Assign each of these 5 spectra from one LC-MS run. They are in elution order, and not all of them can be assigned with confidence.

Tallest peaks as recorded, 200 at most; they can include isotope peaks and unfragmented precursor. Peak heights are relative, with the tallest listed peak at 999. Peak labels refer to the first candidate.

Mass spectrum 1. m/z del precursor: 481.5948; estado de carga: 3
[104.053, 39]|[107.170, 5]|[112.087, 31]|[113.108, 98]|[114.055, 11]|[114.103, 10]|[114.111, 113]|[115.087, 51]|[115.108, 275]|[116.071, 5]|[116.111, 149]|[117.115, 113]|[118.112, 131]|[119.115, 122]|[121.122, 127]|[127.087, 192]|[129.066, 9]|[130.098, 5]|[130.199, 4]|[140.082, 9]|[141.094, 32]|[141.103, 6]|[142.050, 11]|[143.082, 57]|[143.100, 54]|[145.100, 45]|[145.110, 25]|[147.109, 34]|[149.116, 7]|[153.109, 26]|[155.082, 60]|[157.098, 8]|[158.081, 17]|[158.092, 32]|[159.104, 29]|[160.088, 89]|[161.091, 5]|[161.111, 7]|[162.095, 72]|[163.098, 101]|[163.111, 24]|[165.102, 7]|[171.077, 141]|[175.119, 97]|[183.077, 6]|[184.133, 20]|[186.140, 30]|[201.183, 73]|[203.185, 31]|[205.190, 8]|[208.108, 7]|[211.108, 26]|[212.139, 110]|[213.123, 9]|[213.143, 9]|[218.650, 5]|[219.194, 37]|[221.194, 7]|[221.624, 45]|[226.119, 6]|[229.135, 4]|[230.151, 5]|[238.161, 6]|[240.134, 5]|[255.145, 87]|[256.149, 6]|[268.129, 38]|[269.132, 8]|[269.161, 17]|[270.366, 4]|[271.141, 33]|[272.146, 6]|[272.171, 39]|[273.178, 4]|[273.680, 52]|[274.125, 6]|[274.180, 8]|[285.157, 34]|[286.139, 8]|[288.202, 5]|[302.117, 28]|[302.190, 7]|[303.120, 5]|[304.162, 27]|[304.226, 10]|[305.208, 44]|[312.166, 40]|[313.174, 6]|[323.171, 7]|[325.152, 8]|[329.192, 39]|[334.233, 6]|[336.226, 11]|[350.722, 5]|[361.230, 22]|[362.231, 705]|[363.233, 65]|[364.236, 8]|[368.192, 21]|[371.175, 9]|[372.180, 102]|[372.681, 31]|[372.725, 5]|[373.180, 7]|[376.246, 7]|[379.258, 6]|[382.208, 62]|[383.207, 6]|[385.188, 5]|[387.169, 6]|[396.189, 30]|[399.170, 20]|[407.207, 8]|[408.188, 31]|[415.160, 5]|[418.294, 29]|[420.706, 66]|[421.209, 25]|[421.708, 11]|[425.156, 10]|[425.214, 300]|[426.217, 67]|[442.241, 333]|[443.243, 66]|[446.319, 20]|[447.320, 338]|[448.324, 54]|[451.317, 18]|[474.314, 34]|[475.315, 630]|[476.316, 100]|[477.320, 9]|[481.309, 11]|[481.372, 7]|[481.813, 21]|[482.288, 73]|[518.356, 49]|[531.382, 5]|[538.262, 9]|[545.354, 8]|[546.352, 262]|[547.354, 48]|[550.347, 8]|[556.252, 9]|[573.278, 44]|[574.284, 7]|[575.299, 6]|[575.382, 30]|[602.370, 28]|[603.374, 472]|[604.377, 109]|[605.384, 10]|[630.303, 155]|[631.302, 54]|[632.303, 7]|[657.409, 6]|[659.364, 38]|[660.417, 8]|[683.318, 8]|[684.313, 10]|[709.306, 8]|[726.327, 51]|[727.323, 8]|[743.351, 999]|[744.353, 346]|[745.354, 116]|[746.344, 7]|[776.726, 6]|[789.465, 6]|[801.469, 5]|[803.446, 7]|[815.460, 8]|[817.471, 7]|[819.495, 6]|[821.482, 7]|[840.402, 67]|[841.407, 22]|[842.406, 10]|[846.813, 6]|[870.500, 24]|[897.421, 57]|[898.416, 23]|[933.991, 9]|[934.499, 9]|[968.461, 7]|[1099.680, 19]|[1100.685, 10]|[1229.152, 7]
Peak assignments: imm. M = 104.053 | imm. R-NH3 = 112.087 | reporter ion = 113.108 | reporter ion = 114.103 | reporter ion = 114.111 | reporter ion = 115.108 | reporter ion = 116.111 | reporter ion = 117.115 | reporter ion = 118.112 | reporter ion = 119.115 | reporter ion = 121.122 | int(GP-CO) = 127.087 | int(AG) = 129.066 | int(P(+15.99)G-CO) = 143.082 | int(GP) = 155.082 | y1-NH3+ = 158.092 | y3++ = 165.102 | int(P(+15.99)G) = 171.077 | y1+ = 175.119 | int(PP(+15.99)) = 211.108 | y4++ = 221.624 | int(AGP) = 226.119 | y2-NH3+ = 255.145 | y2-NH3+ iso1 = 256.149 | int(GPP(+15.99)) = 268.129 | int(GPP(+15.99)) iso1 = 269.132 | y2+ = 272.171 | int(P(+15.99)GM) = 302.117 | int(P(+15.99)GM) iso1 = 303.120 | y3-NH3+ = 312.166 | int(GPP(+15.99)G) = 325.152 | y3+ = 329.192 | a1+ = 334.233 | b1+ = 362.231 | b1+ iso1 = 363.233 | b1+ iso2 = 364.236 | y7++ = 372.180 | y7++ iso1 = 372.681 | y7++ iso2 = 373.180 | int(PP(+15.99)GM) = 399.170 | y8++ = 420.706 | y8++ iso1 = 421.209 | y8++ iso2 = 421.708 | y4-NH3+ = 425.214 | y4-NH3+ iso1 = 426.217 | y4+ = 442.241 | y4+ iso1 = 443.243 | a2+ = 447.320 | a2+ iso1 = 448.324 | b2+ = 475.315 | b2+ iso1 = 476.316 | b2+ iso2 = 477.320 | a3+ = 518.356 | b3+ = 546.352 | b3+ iso1 = 547.354 | y5-NH3+ = 556.252 | y5+ = 573.278 | y5+ iso1 = 574.284 | a4+ = 575.382 | b4+ = 603.374 | b4+ iso1 = 604.377 | b4+ iso2 = 605.384 | y6+ = 630.303 | y6+ iso1 = 631.302 | y6+ iso2 = 632.303 | y7-NH3+ = 726.327 | y7+ = 743.351 | y7+ iso1 = 744.353 | y7+ iso2 = 745.354 | y8+ = 840.402 | y8+ iso1 = 841.407 | y8+ iso2 = 842.406 | b7+ = 870.500 | y9+ = 897.421 | y9+ iso1 = 898.416 | y10+ = 968.461
Candidate: (+304.21)-GLAGPP(+15.99)GMP(+15.99)GPR
Confidence: fairly confident, 90%
Modifications: an iTRAQ 8-plex tag on the N-terminus, oxidation on P6 and oxidation on P9; Calculated mass: 1441.7654 Da; Error: -2.0 ppm; Stretches of unproven order: none

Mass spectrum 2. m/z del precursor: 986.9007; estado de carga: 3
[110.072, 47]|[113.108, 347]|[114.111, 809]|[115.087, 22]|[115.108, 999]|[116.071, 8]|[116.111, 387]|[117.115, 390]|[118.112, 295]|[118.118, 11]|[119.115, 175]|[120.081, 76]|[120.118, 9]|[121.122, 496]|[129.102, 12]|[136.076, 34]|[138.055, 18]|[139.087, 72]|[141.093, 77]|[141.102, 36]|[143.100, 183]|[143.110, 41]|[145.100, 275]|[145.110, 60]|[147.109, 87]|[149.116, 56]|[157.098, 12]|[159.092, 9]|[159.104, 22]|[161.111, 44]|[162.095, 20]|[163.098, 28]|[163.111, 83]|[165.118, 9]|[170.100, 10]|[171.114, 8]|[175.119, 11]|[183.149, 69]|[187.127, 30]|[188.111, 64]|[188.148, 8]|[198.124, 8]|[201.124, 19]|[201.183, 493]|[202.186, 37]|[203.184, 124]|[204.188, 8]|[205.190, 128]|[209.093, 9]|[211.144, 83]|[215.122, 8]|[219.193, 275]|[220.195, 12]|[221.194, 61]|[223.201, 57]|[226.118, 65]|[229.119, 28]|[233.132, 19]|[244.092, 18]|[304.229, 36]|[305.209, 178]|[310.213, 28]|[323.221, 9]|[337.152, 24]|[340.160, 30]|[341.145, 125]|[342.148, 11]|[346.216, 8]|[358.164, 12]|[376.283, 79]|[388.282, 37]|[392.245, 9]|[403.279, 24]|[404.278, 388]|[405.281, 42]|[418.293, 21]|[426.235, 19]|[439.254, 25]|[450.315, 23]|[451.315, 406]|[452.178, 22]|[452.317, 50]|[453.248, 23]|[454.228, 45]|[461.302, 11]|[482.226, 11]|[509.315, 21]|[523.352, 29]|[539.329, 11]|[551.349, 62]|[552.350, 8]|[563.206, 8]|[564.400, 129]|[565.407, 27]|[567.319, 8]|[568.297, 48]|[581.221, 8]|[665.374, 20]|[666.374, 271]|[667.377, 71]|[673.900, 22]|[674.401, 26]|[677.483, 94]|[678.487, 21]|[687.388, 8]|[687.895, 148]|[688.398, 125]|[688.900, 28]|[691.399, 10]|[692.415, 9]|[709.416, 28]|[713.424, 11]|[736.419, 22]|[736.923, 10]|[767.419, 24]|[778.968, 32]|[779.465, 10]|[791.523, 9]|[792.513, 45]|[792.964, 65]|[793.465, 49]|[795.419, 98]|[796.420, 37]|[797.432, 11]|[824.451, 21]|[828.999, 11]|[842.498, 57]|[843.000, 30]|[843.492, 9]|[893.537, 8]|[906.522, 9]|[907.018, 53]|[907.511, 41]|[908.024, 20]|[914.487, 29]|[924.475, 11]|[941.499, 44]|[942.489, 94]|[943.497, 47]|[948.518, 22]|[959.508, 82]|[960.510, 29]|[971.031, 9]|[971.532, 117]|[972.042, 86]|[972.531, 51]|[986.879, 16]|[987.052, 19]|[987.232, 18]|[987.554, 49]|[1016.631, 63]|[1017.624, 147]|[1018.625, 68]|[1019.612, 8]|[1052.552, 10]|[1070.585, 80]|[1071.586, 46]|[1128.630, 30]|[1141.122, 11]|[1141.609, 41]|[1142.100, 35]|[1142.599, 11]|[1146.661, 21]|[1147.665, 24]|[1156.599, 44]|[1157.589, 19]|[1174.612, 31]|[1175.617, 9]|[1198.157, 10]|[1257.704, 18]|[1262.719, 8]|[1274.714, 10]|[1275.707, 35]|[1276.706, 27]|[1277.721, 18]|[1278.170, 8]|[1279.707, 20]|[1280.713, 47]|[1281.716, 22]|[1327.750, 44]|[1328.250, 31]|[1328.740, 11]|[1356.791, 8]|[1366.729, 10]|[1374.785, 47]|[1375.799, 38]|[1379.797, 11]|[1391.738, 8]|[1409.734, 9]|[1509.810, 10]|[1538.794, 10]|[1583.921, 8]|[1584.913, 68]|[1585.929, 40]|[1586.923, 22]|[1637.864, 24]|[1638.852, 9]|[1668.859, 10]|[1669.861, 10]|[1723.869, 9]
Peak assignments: reporter ion = 113.108 | reporter ion = 114.111 | reporter ion = 115.108 | reporter ion = 116.111 | reporter ion = 117.115 | reporter ion = 118.112 | reporter ion = 118.118 | reporter ion = 119.115 | reporter ion = 120.118 | reporter ion = 121.122 | whole tag = 305.209 | int(PLV) = 310.213 | int(PQN(+0.98)) = 341.145 | int(PQN(+0.98)) iso1 = 342.148 | a1+ = 376.283 | b1+ = 404.278 | b1+ iso1 = 405.281 | int(PLVE) = 439.254 | y1+ = 451.315 | y1+ iso1 = 452.317 | int(PQN(+0.98)L) = 454.228 | y6++ = 509.315 | a2+ = 523.352 | b2+ = 551.349 | b2+ iso1 = 552.350 | y2+ = 564.400 | y2+ iso1 = 565.407 | int(PLVEE) = 568.297 | b3+ = 666.374 | b3+ iso1 = 667.377 | y3+ = 677.483 | y3+ iso1 = 678.487 | b6++ = 687.895 | b6++ iso1 = 688.398 | b6++ iso2 = 688.900 | int(EFK(+304.21)) = 709.416 | b7++ = 736.419 | b7++ iso1 = 736.923 | a4+ = 767.419 | y4+ = 792.513 | b8++ = 792.964 | b8++ iso1 = 793.465 | b4+ = 795.419 | b4+ iso1 = 796.420 | b9++ = 842.498 | b9++ iso1 = 843.000 | b10++ = 907.018 | a5+ = 914.487 | b5-H2O+ = 924.475 | b5+ = 942.489 | b5+ iso1 = 943.497 | b11++ = 971.532 | b11++ iso1 = 972.042 | y6+ = 1017.624 | y6+ iso1 = 1018.625 | b14++ = 1141.609 | y7+ = 1146.661 | y7+ iso1 = 1147.665 | b15++ = 1198.157 | y8-H2O+ = 1257.704 | y8+ = 1275.707 | y8+ iso1 = 1276.706 | b6+ = 1374.785 | b6+ iso1 = 1375.799 | b8+ = 1584.913 | b8+ iso1 = 1585.929 | b8+ iso2 = 1586.923
Candidate: (+304.21)-VFDEFK(+304.21)PLVEEPQN(+0.98)LIK(+304.21)
Confidence: confident, 98%
Modifications: an iTRAQ 8-plex tag on the N-terminus, an iTRAQ 8-plex tag on K6, deamidation on N14 and an iTRAQ 8-plex tag on K17; Calculated mass: 2957.6882 Da; Error: -2.7 ppm; Stretches of unproven order: P12-Q13

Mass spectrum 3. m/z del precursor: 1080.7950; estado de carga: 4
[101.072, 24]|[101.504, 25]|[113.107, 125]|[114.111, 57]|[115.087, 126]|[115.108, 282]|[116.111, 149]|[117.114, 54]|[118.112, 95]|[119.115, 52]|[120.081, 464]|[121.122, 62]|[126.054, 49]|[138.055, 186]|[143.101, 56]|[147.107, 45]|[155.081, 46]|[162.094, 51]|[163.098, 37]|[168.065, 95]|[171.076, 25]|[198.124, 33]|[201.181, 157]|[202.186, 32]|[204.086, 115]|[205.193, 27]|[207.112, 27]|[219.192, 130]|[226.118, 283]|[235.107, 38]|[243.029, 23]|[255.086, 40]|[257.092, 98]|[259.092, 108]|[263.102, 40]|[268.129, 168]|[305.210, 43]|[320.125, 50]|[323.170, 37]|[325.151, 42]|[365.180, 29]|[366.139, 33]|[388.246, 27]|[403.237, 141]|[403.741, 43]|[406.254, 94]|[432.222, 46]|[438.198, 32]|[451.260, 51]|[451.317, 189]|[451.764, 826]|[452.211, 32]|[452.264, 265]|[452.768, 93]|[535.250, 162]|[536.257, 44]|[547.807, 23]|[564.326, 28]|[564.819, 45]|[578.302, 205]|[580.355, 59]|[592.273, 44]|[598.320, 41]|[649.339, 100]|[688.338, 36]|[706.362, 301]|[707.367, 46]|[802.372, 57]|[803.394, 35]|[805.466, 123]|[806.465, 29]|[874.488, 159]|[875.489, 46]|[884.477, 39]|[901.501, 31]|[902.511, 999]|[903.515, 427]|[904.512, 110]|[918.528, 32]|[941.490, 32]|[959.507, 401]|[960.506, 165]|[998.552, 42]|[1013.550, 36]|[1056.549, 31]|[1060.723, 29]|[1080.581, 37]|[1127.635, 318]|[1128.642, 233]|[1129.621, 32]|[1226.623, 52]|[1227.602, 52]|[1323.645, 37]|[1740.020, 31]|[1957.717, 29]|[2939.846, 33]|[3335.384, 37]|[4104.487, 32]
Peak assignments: imm. Q = 101.072 | reporter ion = 113.107 | reporter ion = 114.111 | reporter ion = 115.108 | reporter ion = 116.111 | reporter ion = 117.114 | reporter ion = 118.112 | reporter ion = 119.115 | reporter ion = 121.122 | int(GP) = 155.081 | int(P(+15.99)G) = 171.076 | int(PQ-CO) = 198.124 | int(FS-CO) = 207.112 | int(PQ) = 226.118 | int(FS) = 235.107 | int(FD) = 263.102 | int(GPP(+15.99)) = 268.129 | whole tag = 305.210 | int(PQP) = 323.170 | int(PP(+15.99)GP) = 365.180 | y4++ = 403.237 | y4++ iso1 = 403.741 | b1+ = 406.254 | int(P(+15.99)GPP(+15.99)G) = 438.198 | y1+ = 451.317 | y5++ = 451.764 | int(PPQE) = 452.211 | y5++ iso1 = 452.264 | y5++ iso2 = 452.768 | int(P(+15.99)GPP(+15.99)GP) = 535.250 | int(P(+15.99)GPP(+15.99)GP) iso1 = 536.257 | y7++ = 564.326 | b3+ = 578.302 | y2+ = 580.355 | b4+ = 649.339 | b5-H2O+ = 688.338 | b5+ = 706.362 | b5+ iso1 = 707.367 | y4+ = 805.466 | y4+ iso1 = 806.465 | b7-H2O+ = 884.477 | y5+ = 902.511 | y5+ iso1 = 903.515 | y5+ iso2 = 904.512 | b8-H2O+ = 941.490 | b8+ = 959.507 | b8+ iso1 = 960.506 | y6-NH3+ = 1013.550 | b9+ = 1056.549 | y7+ = 1127.635 | y7+ iso1 = 1128.642 | b11+ = 1226.623
Candidate: (+304.21)-TGDAGPVGPP(+15.99)GP(+15.99)P(+15.99)GPP(+15.99)GPPGPPSAGFDFSFLPQPPQEK(+304.21)
Confidence: doubtful, 10%
Alternatives: (+304.21)-TGDAGPVGPP(+15.99)GP(+15.99)P(+15.99)GPPGPP(+15.99)GPPSAGFDFSFLPQPPQEK(+304.21), doubtful, 10%; (+304.21)-TGDAGPVGPP(+15.99)GPP(+15.99)GP(+15.99)P(+15.99)GPPGPPSAGFDFSFLPQPPQEK(+304.21), doubtful, 5%; (+304.21)-TGDAGPVGPP(+15.99)GPP(+15.99)GP(+15.99)PGPP(+15.99)GPPSAGFDFSFLPQPPQEK(+304.21), doubtful, 5%; another sequence or form, leaning, 70%

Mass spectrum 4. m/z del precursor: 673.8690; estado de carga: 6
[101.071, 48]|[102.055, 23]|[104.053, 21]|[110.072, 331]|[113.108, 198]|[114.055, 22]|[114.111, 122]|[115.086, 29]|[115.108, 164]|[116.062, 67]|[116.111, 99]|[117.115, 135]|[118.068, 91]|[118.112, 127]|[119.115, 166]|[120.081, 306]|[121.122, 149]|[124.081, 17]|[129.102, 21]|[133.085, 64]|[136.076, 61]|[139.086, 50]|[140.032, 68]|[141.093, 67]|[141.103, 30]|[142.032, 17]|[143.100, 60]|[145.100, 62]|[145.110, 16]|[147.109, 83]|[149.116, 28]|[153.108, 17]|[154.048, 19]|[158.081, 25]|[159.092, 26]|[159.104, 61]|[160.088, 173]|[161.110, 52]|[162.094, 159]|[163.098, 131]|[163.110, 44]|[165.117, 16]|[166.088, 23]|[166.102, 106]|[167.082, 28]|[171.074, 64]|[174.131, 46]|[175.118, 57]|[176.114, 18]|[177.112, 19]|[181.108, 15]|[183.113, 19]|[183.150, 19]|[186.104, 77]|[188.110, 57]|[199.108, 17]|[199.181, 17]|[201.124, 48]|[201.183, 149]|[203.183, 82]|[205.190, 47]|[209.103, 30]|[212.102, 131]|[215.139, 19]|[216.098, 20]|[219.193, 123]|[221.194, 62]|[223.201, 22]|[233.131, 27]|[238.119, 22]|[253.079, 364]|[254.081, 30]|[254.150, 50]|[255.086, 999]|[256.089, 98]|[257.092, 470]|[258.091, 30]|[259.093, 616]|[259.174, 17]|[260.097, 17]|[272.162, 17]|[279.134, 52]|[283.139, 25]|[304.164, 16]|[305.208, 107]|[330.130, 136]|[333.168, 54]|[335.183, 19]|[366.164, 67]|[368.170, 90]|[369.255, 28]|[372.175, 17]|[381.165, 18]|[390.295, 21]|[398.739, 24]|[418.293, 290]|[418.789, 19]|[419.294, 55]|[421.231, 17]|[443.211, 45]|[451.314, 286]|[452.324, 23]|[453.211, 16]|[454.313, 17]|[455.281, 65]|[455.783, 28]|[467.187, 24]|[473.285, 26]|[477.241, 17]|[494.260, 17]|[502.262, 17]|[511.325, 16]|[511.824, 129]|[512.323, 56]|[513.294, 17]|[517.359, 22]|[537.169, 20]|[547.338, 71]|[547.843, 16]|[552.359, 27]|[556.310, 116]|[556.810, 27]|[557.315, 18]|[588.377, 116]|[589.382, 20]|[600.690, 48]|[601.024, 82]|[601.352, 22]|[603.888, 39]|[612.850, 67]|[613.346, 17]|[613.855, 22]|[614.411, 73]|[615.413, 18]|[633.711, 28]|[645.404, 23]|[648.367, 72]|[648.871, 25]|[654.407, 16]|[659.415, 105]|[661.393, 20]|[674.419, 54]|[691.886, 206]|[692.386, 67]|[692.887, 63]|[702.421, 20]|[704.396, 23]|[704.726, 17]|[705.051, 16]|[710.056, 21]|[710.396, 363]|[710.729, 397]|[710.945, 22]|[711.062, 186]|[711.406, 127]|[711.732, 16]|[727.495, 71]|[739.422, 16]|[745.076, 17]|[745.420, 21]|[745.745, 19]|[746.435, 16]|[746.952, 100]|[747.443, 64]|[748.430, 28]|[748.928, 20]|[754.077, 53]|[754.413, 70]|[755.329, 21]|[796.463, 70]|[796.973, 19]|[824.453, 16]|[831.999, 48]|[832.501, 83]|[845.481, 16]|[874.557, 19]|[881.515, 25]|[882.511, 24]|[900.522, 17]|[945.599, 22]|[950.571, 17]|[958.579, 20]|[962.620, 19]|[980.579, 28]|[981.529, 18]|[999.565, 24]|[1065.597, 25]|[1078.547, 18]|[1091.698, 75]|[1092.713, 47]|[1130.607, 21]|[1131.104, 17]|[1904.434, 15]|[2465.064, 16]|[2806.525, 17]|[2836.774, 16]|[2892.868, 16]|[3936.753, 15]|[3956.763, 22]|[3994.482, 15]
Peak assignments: imm. M = 104.053 | imm. H = 110.072 | reporter ion = 113.108 | reporter ion = 114.111 | reporter ion = 115.108 | reporter ion = 116.111 | reporter ion = 117.115 | reporter ion = 118.112 | reporter ion = 119.115 | reporter ion = 121.122 | int(ALS-H2O) = 254.150 | int(ALS) = 272.162 | int(PNA) = 283.139 | int(VDD) = 330.130 | b1++ = 369.255 | y4++ = 398.739 | b2++ = 418.789 | b2++ iso1 = 419.294 | y1+ = 451.314 | int(SDLH) = 453.211 | b3++ = 454.313 | y5++ = 455.281 | y5++ iso1 = 455.783 | int(HVDD) = 467.187 | b4++ = 511.824 | b4++ iso1 = 512.323 | b5++ = 547.338 | b5++ iso1 = 547.843 | y7++ = 556.310 | y7++ iso1 = 556.810 | y7++ iso2 = 557.315 | y2+ = 588.377 | y2+ iso1 = 589.382 | b12+++ = 600.690 | b12+++ iso1 = 601.024 | b12+++ iso2 = 601.352 | b6++ = 603.888 | y8++ = 612.850 | y8++ iso1 = 613.346 | b13+++ = 633.711 | b7-H2O++ = 645.404 | y9++ = 648.367 | y9++ iso1 = 648.871 | b7++ = 654.407 | y3+ = 659.415 | y10++ = 691.886 | y10++ iso1 = 692.386 | y10++ iso2 = 692.887 | b8-H2O++ = 702.421 | b15+++ = 710.396 | b15+++ iso1 = 710.729 | b15+++ iso2 = 711.062 | y11-H2O++ = 739.422 | b9++ = 746.952 | y11++ = 748.430 | y11++ iso1 = 748.928 | b16+++ = 754.077 | b16+++ iso1 = 754.413 | y4+ = 796.463 | b18+++ = 824.453 | b11++ = 831.999 | b11++ iso1 = 832.501 | b12++ = 900.522 | b16++ = 1130.607 | b16++ iso1 = 1131.104
Candidate: (+304.21)-K(+304.21)VADALTNAVAHVDDMPNALSALSDLHAHK(+304.21) with an M+1 precursor
Confidence: tentative, 40%
Alternatives: (+304.21)-K(+304.21)VADALTNAVAHVDDMPN(+0.98)ALSALSDLHAHK(+304.21), doubtful, 25%; (+304.21)-K(+304.21)VADALTN(+0.98)AVAHVDDMPNALSALSDLHAHK(+304.21), doubtful, 15%; another sequence or form, doubtful, 20%

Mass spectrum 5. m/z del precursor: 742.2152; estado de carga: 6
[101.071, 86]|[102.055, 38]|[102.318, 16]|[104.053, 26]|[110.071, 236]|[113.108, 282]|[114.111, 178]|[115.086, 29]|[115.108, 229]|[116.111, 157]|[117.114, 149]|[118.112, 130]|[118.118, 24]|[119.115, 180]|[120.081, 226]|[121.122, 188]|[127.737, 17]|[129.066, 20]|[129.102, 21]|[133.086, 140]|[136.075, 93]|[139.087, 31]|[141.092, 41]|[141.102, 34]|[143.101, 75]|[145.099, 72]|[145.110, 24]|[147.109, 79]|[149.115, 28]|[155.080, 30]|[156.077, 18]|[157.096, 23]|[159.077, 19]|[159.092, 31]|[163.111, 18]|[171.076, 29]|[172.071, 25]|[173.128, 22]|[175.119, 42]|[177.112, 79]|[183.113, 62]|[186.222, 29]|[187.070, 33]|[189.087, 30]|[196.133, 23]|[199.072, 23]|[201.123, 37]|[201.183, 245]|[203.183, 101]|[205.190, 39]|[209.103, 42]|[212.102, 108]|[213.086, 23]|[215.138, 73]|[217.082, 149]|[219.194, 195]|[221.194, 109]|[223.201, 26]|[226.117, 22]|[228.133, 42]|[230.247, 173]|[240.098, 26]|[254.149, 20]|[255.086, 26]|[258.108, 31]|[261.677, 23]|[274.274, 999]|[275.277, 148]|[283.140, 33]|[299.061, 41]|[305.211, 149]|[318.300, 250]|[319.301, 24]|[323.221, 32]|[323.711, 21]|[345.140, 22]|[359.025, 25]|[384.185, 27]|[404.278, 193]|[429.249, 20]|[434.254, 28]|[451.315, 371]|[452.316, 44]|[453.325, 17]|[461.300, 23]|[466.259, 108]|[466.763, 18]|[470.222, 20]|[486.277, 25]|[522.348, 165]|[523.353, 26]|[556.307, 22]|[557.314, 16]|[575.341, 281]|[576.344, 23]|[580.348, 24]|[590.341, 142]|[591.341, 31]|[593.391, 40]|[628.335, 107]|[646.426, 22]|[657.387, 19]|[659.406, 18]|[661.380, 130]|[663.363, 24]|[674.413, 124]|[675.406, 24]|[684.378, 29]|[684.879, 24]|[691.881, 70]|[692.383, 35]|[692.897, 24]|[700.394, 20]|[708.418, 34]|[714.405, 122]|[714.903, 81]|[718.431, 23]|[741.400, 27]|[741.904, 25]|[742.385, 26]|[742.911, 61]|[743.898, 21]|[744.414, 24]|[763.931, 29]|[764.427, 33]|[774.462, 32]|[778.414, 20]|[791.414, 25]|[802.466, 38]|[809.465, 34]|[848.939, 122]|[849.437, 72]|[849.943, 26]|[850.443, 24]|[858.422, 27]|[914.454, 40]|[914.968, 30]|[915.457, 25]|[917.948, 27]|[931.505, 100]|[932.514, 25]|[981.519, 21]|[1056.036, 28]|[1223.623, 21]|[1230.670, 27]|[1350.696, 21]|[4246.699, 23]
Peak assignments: imm. Q = 101.071 | imm. E = 102.055 | imm. M = 104.053 | imm. H = 110.071 | reporter ion = 113.108 | reporter ion = 114.111 | reporter ion = 115.108 | reporter ion = 116.111 | reporter ion = 117.114 | reporter ion = 118.112 | reporter ion = 118.118 | reporter ion = 119.115 | reporter ion = 121.122 | int(DAA) = 258.108 | y2++ = 261.677 | whole tag = 305.211 | int(SEQ) = 345.140 | b1+ = 404.278 | y1+ = 451.315 | y1+ iso1 = 452.316 | b2+ = 461.300 | y2+ = 522.348 | y2+ iso1 = 523.353 | b3+ = 575.341 | b3+ iso1 = 576.344 | y3+ = 593.391 | b4-NH3+ = 657.387 | b4+ = 674.413 | y4+ = 708.418 | y12++ = 791.414 | b5+ = 802.466 | y5+ = 809.465 | b6+ = 931.505 | b6+ iso1 = 932.514
Candidate: (+304.21)-VGNVQELSELSEQVLETLHDAMHETLC(+57.02)P(+15.99)GVTDAAK(+304.21) with an M+3 precursor
Confidence: leaning, 80%
Alternatives: (+304.21)-VGNVQELSELSEQVLETLHDAM(+15.99)HETLC(+57.02)PGVTDAAK(+304.21) with an M+3 precursor, doubtful, 5%

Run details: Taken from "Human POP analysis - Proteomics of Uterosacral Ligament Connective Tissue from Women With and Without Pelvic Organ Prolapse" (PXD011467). organism=Homo sapiens. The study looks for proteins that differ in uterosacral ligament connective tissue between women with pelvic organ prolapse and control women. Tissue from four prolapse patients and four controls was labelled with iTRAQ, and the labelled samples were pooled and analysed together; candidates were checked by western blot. Recorded for this sample: material: uterosacral ligament connective tissue. Proteins were cut into peptides with trypsin. Which instrument? Q Exactive.